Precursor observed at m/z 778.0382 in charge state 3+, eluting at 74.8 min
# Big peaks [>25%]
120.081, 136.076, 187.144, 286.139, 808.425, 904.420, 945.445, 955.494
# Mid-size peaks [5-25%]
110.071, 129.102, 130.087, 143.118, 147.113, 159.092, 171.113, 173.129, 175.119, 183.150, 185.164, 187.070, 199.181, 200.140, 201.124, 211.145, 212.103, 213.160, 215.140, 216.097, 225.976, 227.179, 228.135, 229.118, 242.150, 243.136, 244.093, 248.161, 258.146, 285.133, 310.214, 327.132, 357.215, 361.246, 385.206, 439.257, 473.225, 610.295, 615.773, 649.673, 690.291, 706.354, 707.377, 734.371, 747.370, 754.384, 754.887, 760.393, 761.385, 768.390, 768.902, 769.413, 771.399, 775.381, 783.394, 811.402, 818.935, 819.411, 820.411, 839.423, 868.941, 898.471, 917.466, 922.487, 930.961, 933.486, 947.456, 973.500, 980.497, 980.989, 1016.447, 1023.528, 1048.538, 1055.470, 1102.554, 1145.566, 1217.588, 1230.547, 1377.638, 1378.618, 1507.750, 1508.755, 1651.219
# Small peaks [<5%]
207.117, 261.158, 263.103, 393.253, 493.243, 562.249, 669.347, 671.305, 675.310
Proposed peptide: TLEFHFEPNDFFTNTMLTK (confident)
PTMs: none | Mass error: +2.0 ppm | Neutral mass: 2331.093 Da | Peptide ends: one end was not made by the enzyme | Residues whose order the peaks leave open: T1-L2, E3-F6, P8-N9, N14-M16
Fragment assignments: 147.11 y1 +K, 248.16 y2 +T, 361.25 y3 +L, 707.38 y6 +NTM, 808.43 y7 +T, 955.49 y8 +F, 1102.55 y9 +F, 1217.59 y10 +D, 215.14 b2 +TL, 775.38 b6, 904.42 b7 +E, 1230.55 b10 +PND, 615.77 b10++, 129.10 y1-H2O, 130.09 y1-NH3, 610.30 b5-H2O, 187.14 a2, 327.13 int PND, 110.07 imm(H), 120.08 imm(F)

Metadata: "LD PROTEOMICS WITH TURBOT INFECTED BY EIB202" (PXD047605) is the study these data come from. The material is from Scophthalmus maximus. Experimental condition: material: liver lipid droplets; time: 48 hours post-injection; treatment: PBS injection (control). Proteins were cut into peptides with trypsin. Spectra from Q Exactive HF, fragmentation method HCD.